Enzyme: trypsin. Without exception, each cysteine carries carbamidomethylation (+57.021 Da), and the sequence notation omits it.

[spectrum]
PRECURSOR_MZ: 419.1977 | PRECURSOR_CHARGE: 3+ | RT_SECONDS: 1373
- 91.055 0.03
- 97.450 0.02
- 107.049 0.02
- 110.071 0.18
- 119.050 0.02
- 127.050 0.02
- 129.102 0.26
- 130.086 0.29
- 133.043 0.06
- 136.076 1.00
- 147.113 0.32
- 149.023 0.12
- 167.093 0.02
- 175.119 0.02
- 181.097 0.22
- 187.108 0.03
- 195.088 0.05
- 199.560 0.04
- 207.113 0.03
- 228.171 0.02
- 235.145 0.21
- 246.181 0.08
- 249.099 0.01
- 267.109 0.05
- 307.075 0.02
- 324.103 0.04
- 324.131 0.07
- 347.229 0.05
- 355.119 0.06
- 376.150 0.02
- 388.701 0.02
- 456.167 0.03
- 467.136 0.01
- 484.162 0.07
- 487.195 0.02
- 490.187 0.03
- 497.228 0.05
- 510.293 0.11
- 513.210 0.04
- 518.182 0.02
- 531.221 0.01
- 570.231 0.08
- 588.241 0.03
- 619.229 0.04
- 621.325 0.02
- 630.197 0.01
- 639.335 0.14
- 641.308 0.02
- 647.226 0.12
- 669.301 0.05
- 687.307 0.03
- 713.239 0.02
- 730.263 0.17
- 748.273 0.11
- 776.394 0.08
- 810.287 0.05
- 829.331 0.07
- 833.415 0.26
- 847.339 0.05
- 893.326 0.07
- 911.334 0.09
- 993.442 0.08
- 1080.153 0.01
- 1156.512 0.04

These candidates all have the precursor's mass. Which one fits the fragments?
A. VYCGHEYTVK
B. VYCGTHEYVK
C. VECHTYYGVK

Answer: A
Number of matched b and y ions: 11 for A, 9 for B and 3 for C.

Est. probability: 0.99
Peaks accounted for: [(110.071, "imm H"), (129.102, "y1-18"), (130.086, "y1-17"), (133.043, "imm C(cam)"), (136.076, "imm Y"), (147.113, "y1"), (167.093, "internal GH-28"), (195.088, "internal GH"), (228.171, "y2-18"), (235.145, "a2"), (246.181, "y2"), (249.099, "internal HE-18"), (267.109, "internal HE"), (324.103, "internal YC"), (324.131, "internal GHE"), (347.229, "y3"), (355.119, "internal CGH"), (388.701, "y6^2+"), (484.162, "internal CGHE"), (487.195, "internal GHEY"), (497.228, "y8^2+"), (510.293, "y4"), (518.182, "internal YCGH"), (531.221, "internal HEYT"), (621.325, "y5-18"), (639.335, "y5"), (776.394, "y6"), (833.415, "y7"), (993.442, "y8"), (1156.512, "y9")]